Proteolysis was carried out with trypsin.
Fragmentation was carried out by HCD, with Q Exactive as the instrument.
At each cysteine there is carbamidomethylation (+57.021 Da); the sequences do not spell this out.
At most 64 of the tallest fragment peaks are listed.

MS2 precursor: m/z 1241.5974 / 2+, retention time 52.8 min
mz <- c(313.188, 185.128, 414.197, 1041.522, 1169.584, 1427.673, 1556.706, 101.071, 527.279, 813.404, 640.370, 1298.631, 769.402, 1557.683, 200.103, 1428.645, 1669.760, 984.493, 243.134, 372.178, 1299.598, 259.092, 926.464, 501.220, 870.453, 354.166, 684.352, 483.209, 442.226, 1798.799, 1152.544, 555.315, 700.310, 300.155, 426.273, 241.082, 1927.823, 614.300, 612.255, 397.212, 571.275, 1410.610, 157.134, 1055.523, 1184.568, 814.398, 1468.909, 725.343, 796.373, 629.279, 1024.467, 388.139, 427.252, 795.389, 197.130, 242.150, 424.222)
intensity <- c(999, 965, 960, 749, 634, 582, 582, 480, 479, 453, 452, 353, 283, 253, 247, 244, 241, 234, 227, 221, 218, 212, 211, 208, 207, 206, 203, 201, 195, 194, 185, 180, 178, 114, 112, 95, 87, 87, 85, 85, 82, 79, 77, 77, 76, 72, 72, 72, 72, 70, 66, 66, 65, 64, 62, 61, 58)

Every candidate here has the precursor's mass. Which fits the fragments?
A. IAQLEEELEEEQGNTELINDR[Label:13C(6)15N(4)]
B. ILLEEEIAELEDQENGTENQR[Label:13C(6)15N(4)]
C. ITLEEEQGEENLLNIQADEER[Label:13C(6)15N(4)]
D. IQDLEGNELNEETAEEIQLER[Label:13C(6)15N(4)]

A
The b and y ions that match come to 22 for A, 2 for B, 2 for C and 7 for D.

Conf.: 0.99
Peak annotations: 313.188 is b3, 185.128 is b2, 414.197 is y3, 1041.522 is y9, 1169.584 is y10, 1427.673 is y12, 1556.706 is y13, 101.071 is immonium Q, 527.279 is y4, 813.404 is b7, 640.370 is y5, 1298.631 is y11, 769.402 is y6, 200.103 is int. AQ, 1669.760 is y14, 984.493 is y8, 243.134 is int. LE, 372.178 is int. LEE, 259.092 is int. EE, 501.220 is int. LEEE, 870.453 is y7, 354.166 is int. LEE-H2O, 684.352 is b6, 442.226 is int. AQLE, 1798.799 is y15, 1152.544 is y10-NH3, 555.315 is b5, 300.155 is y2, 426.273 is b4, 241.082 is int. EE-H2O, 1410.610 is y12-NH3, 157.134 is a2, 1055.523 is b9, 1184.568 is b10, 796.373 is b7-NH3, 795.389 is b7-H2O, 242.150 is int. QL